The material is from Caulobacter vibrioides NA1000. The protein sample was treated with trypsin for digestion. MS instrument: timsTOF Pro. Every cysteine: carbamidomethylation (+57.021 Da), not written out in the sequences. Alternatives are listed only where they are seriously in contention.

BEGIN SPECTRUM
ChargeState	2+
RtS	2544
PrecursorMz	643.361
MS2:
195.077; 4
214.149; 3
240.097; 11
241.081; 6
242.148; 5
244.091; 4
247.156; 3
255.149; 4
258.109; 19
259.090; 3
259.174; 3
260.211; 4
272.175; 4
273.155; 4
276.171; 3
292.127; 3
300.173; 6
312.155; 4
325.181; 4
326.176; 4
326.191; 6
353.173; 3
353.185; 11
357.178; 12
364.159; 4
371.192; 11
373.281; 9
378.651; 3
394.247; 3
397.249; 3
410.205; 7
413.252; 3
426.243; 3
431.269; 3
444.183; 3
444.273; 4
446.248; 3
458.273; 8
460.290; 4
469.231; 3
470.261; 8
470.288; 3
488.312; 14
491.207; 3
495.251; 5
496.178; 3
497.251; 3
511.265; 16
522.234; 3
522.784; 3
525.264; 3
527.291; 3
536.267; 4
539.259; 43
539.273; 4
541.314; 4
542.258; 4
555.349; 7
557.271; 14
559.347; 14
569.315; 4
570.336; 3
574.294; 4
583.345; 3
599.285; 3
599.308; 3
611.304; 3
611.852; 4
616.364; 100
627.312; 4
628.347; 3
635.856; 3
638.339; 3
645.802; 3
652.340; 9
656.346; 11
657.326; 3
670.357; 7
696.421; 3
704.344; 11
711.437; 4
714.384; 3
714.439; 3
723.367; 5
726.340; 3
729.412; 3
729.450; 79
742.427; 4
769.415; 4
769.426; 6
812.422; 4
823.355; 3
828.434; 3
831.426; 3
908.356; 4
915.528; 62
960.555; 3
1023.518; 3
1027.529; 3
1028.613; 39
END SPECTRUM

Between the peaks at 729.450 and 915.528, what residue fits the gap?
The spacing comes out at 186.078. That corresponds to tryptophan (W), residue mass 186.079.

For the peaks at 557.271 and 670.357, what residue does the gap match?
The spacing comes out at 113.086. That corresponds to leucine or isoleucine (L/I), residue mass 113.084.

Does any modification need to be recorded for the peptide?
No, nothing to report.

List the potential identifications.
EQIWLGADLIK
ID confidence: 0.99

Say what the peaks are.
373.281 -> y3, 488.312 -> y4, 559.347 -> y5, 616.364 -> y6, 729.450 -> y7, 915.528 -> y8, 458.273 -> y8(2+), 1028.613 -> y9, 258.109 -> b2, 371.192 -> b3, 557.271 -> b4, 670.357 -> b5, 300.173 -> y6-NH3(2+), 711.437 -> y7-H2O, 240.097 -> b2-H2O, 241.081 -> b2-NH3, 353.185 -> b3-H2O, 539.259 -> b4-H2O, 652.340 -> b5-H2O, 242.148 -> int. QI, 244.091 -> int. GAD, 357.178 -> int. LGAD, 413.252 -> int. IWL, 541.314 -> int. QIWL

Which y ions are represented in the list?
y3, y4, y5, y6, y7, y8 and y9.

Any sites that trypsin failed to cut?
No, none.

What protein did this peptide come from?
Imidazolonepropionase-related amidohydrolase (CCNA_00302, A0A0H3C5L3), residues 201 to 211.